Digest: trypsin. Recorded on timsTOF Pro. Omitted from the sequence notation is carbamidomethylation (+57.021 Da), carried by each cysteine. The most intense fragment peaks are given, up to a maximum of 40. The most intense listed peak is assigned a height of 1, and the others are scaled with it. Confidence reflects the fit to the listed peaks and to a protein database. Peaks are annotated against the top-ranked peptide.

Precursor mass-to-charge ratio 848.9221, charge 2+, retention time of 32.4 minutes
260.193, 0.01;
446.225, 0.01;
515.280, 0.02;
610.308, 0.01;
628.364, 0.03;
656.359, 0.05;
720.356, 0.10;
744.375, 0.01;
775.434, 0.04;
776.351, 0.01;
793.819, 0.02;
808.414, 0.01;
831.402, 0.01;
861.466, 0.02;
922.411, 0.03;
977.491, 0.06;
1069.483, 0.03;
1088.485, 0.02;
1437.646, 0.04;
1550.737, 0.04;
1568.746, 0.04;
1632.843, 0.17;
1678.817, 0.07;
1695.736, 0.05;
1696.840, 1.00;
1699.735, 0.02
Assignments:
* 260.193 = y2+
* 720.356 = y6+
* 922.411 = y8+
* 1069.483 = y9+
* 1568.746 = y13+
* 515.280 = b4+
* 628.364 = b5+
* 775.434 = b6+
* 977.491 = b8+
* 1437.646 = b12+
* 1550.737 = b13+
* 656.359 = y6-CH4SO+
* 1696.840 = prec+
Ranked matches:
1. KKEELFSDPM(ox)SEIK (0.99)
Chemical formula: C74H121N17O26S
Share of listed intensity explained: 77%
Order not shown by the fragments: K2-E4, S7-D8, P9-E12